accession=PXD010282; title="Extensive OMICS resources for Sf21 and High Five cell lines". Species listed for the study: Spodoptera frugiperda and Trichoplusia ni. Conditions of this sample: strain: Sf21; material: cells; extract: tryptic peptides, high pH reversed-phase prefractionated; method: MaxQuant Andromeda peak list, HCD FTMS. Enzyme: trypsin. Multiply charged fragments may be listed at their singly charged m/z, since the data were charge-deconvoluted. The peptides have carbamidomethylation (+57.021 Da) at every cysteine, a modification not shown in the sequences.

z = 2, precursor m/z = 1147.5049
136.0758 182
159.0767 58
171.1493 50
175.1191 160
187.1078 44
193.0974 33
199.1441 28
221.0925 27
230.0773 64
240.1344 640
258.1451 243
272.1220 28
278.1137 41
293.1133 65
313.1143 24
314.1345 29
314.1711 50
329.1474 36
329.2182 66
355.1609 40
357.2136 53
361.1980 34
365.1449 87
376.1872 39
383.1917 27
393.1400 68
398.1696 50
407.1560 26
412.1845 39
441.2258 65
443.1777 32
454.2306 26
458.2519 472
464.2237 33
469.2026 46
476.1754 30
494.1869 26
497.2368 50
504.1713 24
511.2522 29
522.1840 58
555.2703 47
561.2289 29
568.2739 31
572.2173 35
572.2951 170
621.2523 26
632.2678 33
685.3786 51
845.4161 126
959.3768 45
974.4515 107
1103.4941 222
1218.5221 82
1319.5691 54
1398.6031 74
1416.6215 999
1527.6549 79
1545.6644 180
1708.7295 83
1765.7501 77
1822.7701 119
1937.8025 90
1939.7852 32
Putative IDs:
- ASVVN(+0.98)GGYEPTDEECLNPWR (firm)
PTMs: deamidation on N5
Molecular formula: C98H144N26O36S
Error: -0.2 ppm
Matched intensity: 88%
Cleavages seen: 18 of 19
Protein match: Nucleosome assembly protein 1-like 1 isoform X1 (LOC118270957, A0A9R0D6Y5)
Residues: 133-152
Interpreted peaks: imm. Y at 136.0758, b2 at 159.0767, int(VV-CO) at 171.1493, y1 at 175.1191, int(SV) at 187.1078, int(GY-CO) at 193.0974, int(VV) at 199.1441, int(GY) at 221.0925, int(N(+0.98)GG) at 230.0773, b3-H2O at 240.1344, b3 at 258.1451, int(VN(+0.98)G) at 272.1220, int(GGY) at 278.1137, int(YE) at 293.1133, int(PTD) at 314.1345, int(VVN(+0.98)) at 314.1711, int(VN(+0.98)GG) at 329.1474, a4 at 329.2182, b4 at 357.2136, y2 at 361.1980, int(N(+0.98)GGY) at 393.1400, int(GGYE) at 407.1560, y3-NH3 at 441.2258, int(EPTD) at 443.1777, b5-H2O at 454.2306, y3 at 458.2519, b6-H2O at 511.2522, y4-NH3 at 555.2703, b7-H2O at 568.2739, int(PTDEE) at 572.2173, y4 at 572.2951, y5 at 685.3786, y6 at 845.4161, y7 at 974.4515, y8 at 1103.4941, y9 at 1218.5221, y10 at 1319.5691, y11-H2O at 1398.6031, y11 at 1416.6215, y12-H2O at 1527.6549, y12 at 1545.6644, y13 at 1708.7295, y14 at 1765.7501, y15 at 1822.7701, y16 at 1937.8025